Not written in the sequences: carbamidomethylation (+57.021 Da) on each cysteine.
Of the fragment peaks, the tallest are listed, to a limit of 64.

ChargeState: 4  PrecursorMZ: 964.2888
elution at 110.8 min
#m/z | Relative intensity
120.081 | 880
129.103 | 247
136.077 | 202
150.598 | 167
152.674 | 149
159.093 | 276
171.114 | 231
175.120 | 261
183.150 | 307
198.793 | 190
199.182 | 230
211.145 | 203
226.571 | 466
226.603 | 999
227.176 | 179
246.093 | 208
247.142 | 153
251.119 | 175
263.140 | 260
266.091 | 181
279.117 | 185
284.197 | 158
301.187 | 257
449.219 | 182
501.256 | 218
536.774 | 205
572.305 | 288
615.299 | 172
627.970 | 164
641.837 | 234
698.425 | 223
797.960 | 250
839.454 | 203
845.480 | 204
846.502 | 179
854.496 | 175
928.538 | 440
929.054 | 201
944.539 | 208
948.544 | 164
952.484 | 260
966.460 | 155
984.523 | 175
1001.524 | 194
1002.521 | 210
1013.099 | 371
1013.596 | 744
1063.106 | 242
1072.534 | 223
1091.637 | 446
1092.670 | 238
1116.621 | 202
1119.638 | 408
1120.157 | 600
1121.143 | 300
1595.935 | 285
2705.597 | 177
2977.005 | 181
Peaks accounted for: immonium F = 120.08; y19^2+ 13C = 1013.60; y22^2+ = 1119.64; y19^2+ = 1013.10; y15^2+ = 797.96; y1-H2O = 129.10; b10 = 1072.53; b9 13C = 1002.52; b9 = 1001.52; b2 = 279.12; b4 = 449.22; y16^2+ = 854.50; a2 = 251.12
ID: MFVAQEPVVAASCLIGGVGLFLPAVVRPILDSLEASK
Probability: 0.60

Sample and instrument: The sample under study is from Arabidopsis thaliana. Sample conditions: strain: Col-0; genotype: wild type; treatment: 15N metabolic labelling. For digestion, trypsin was used. Run on Orbitrap Exploris 240, fragmented with HCD.